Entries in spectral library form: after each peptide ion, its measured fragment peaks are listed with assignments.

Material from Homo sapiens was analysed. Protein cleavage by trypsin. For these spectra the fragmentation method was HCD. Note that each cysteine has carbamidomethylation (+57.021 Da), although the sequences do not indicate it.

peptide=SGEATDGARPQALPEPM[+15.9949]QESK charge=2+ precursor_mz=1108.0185
(201.087 2)
(228.164 23)
(228.195 5)
(234.145 13) y2
(234.172 3)
(245.095 2)
(274.102 2) b3
(324.155 2) PEP internal
(345.179 4) y3-H2O
(363.191 5) y3
(373.159 3) PM[+15.9949]Q internal
(428.180 2) b5-H2O
(438.200 3)
(473.239 2) y4-H2O
(474.218 3) y4-NH3
(491.247 6) y4
(502.198 4) EPM[+15.9949]Q internal
(593.258 2)
(671.338 19) y6-CH4SO
(694.399 3)
(695.393 2)
(735.336 24) y6
(741.357 2)
(795.924 5) y15-CH4SO(2+)
(796.408 11)
(827.928 5) y15(2+)
(828.419 17)
(845.381 7) b9
(897.432 9) y8-CH4SO
(920.495 4)
(939.985 3)
(945.969 2)
(961.431 9) y8
(962.438 12)
(971.975 6)
(991.959 3)
(1022.448 8)
(1024.431 2)
(1067.514 7)
(1070.501 4) b11
(1074.521 3) y9
(1075.537 3)
(1076.024 11) prec-CH4SO(2+)
(1076.524 100)
(1077.500 20)
(1099.513 6) prec-NH3(2+)
(1114.536 2)
(1141.533 5) b12
(1142.521 4)
(1166.610 3)
(1226.614 9) a13
(1254.605 27) b13
(1255.611 33) y11-H2O
(1257.597 3)
(1307.691 4)
(1371.671 3)
(1452.724 4) a15
(1453.714 7)
(1480.713 24) b15
(1481.704 50)
(1655.805 3)
(1661.842 5)
(1725.789 3)
(1789.810 3)
Conf.: 0.99